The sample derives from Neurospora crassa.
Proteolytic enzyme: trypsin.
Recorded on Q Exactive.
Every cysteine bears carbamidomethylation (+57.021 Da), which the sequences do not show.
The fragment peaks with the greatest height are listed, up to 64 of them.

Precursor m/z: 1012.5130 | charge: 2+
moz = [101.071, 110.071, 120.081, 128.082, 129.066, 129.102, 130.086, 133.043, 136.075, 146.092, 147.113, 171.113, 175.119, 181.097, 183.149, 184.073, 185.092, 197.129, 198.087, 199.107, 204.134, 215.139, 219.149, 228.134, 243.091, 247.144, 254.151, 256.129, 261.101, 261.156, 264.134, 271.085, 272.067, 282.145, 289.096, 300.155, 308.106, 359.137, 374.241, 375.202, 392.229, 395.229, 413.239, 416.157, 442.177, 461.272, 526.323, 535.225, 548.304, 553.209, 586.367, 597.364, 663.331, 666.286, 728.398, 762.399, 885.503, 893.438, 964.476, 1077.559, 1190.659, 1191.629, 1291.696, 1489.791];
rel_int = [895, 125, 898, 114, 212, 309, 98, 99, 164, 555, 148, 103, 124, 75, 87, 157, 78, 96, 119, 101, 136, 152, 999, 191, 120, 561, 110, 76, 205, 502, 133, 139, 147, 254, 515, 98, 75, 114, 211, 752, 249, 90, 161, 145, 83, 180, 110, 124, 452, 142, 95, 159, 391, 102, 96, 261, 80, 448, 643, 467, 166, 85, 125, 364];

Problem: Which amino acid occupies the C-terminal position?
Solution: Lysine, written K.

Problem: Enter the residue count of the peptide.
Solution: It has 19 residues.

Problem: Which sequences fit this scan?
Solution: FVQCPTTLLAMVDSSIGGK
Confidence in the match: confident, 99%

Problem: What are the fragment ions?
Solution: 147.113 -> y1, 204.134 -> y2, 261.156 -> y3, 374.241 -> y4, 461.272 -> y5, 548.304 -> y6, 663.331 -> y7, 762.399 -> y8, 893.438 -> y9, 964.476 -> y10, 1077.559 -> y11, 1291.696 -> y13, 1489.791 -> y15, 247.144 -> b2, 375.202 -> b3, 129.102 -> y1-H2O, 130.086 -> y1-NH3, 219.149 -> a2, 171.113 -> IG internal, 181.097 -> PT-H2O internal, 197.129 -> TL-H2O internal, 199.107 -> PT internal, 215.139 -> TL internal, 228.134 -> VQ internal, 261.101 -> QC-CO internal, 282.145 -> PTT-H2O internal, 289.096 -> QC internal, 300.155 -> PTT internal, 359.137 -> CPT internal, 413.239 -> PTTL internal, 526.323 -> PTTLL internal, 597.364 -> PTTLLA internal, 101.071 -> imm. Q, 120.081 -> imm. F, 133.043 -> imm. C(cam)

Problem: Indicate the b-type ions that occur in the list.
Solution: b2 and b3.